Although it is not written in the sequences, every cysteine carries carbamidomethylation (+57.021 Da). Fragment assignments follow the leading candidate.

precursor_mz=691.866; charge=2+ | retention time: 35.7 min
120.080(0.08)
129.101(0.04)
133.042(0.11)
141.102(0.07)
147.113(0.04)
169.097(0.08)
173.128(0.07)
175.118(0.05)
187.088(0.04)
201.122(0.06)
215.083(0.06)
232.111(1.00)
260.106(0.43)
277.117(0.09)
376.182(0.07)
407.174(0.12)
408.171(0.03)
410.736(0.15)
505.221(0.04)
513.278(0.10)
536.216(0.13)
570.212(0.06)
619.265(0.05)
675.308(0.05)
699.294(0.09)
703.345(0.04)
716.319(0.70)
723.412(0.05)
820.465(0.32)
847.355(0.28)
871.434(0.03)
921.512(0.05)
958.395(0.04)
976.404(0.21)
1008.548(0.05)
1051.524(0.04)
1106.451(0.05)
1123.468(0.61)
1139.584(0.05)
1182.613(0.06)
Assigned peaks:
173.128: a2
175.118: y1
201.122: b2
410.736: y8(2+)
513.278: y5
723.412: y7
820.465: y8
921.512: y9
1008.548: y10
1182.613: y12
Candidate: SLSSSTPPLPSPGR
Confidence: 99%
Alternatives: none found
Modified residues: none; Explained intensity: 17%; Backbone bonds with an ion: 7 of 13; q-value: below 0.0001; Source protein: WAS/WASL-interacting protein family member 1 (WIPF1, O43516); Protein's organism: Homo sapiens; Neutral mass: 1381.717 Da; Cleavage: one end was not made by the enzyme; Residues whose order the peaks leave open: S1-L2, P8-L9, P10-G13

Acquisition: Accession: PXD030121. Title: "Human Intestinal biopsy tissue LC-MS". The origin of the sample is Homo sapiens. Sample details: material: colon biopsy tissue; clinical group: severe ulcerative colitis; treatment: none (no infliximab history). Digestion of the proteins employed trypsin. Spectra were recorded on Orbitrap Exploris 480 using HCD fragmentation.